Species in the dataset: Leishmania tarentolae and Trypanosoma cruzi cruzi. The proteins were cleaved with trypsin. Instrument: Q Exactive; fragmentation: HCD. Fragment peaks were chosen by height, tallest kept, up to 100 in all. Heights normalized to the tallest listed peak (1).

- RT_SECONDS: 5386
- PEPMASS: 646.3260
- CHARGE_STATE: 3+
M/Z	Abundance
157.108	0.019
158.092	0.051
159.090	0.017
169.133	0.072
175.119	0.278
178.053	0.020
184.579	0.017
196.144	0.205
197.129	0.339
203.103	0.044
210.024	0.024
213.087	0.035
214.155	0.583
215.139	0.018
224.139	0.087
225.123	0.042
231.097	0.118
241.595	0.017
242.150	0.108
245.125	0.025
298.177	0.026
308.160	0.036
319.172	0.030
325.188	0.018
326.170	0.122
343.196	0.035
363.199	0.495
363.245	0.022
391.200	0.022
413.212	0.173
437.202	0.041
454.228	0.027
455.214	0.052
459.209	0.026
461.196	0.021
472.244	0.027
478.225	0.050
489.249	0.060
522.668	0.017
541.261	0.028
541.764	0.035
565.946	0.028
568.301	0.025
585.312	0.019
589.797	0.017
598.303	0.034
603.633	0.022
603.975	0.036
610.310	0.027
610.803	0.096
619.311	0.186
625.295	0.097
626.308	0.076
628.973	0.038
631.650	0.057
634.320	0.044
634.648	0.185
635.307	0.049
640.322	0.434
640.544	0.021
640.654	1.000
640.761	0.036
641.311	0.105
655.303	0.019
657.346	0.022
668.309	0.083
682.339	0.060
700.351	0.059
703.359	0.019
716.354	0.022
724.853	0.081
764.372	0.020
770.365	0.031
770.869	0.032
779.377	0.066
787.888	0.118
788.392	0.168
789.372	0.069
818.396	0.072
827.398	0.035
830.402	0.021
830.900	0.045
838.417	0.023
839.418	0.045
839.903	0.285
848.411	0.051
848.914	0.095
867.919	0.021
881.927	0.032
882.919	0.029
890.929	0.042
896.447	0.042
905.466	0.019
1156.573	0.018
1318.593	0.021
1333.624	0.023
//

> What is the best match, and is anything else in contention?
QITEIDRWNRFDTSR (99%)

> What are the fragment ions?
175.119  y1
363.199  y3
478.225  y4
625.295  y5
391.200  y6(2+)
541.261  y8(2+)
619.311  y9(2+)
848.411  y13(2+)
565.946  y13(3+)
242.150  b2
343.196  b3
472.244  b4
700.351  b6
1156.573  b9
787.888  b12(2+)
838.417  b13(2+)
881.927  b14(2+)
157.108  y1-H2O
158.092  y1-NH3
245.125  y2-NH3
461.196  y4-NH3
764.372  y6-NH3
610.310  y9-H2O(2+)
610.803  y9-NH3(2+)
668.309  y10-NH3(2+)
724.853  y11-NH3(2+)
789.372  y12-NH3(2+)
839.903  y13-NH3(2+)
896.447  y14-NH3(2+)
224.139  b2-H2O
225.123  b2-NH3
325.188  b3-H2O
326.170  b3-NH3
454.228  b4-H2O
455.214  b4-NH3
568.301  b5-NH3
682.339  b6-H2O
839.418  b7-NH3
779.377  b12-NH3(2+)
214.155  a2
640.322  precursor-H2O(3+)
640.654  precursor-NH3(3+)
197.129  int IT-H2O
203.103  int TE-CO
213.087  int TE-H2O
215.139  int IT
231.097  int TE
459.209  int TEID
159.090  imm(W)
541.764  y8(2+) 13C
788.392  b12(2+) 13C
848.914  y13(2+) 13C